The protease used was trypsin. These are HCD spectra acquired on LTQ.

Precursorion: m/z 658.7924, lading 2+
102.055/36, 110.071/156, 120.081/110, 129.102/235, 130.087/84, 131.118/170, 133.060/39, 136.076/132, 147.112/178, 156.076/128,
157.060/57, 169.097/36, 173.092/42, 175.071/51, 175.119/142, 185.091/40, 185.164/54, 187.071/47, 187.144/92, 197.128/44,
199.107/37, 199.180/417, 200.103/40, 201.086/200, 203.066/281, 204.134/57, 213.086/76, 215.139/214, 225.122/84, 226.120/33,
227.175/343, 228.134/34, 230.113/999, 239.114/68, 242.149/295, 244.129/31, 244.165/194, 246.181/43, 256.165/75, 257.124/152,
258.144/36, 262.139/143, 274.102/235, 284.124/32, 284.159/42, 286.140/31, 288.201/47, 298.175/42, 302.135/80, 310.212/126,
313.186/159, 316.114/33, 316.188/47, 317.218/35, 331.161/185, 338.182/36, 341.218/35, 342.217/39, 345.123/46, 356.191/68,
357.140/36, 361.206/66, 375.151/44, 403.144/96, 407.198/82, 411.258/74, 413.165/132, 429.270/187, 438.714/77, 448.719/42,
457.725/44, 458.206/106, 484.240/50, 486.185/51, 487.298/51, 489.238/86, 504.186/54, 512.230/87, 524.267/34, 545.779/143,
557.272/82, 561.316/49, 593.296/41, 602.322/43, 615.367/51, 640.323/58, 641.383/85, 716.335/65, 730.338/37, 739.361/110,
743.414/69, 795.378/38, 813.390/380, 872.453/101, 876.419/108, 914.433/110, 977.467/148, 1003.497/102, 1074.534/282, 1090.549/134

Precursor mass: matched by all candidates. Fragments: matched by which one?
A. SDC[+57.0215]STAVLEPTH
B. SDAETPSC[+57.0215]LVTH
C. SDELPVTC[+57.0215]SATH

Answer: B

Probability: 99%
Matched peaks: 156.08 is y1, 257.12 is y2, 356.19 is y3, 716.34 is y6, 813.39 is y7, 407.20 is y7(2+), 914.43 is y8, 457.73 is y8(2+), 203.07 is b2, 274.10 is b3, 403.14 is b4, 504.19 is b5, 239.11 is y2-18, 338.18 is y3-18, 795.38 is y7-18, 448.72 is y8-18(2+), 486.19 is b5-18, 175.07 is a2, 375.15 is a4, 102.06 is imm. E, 110.07 is imm. H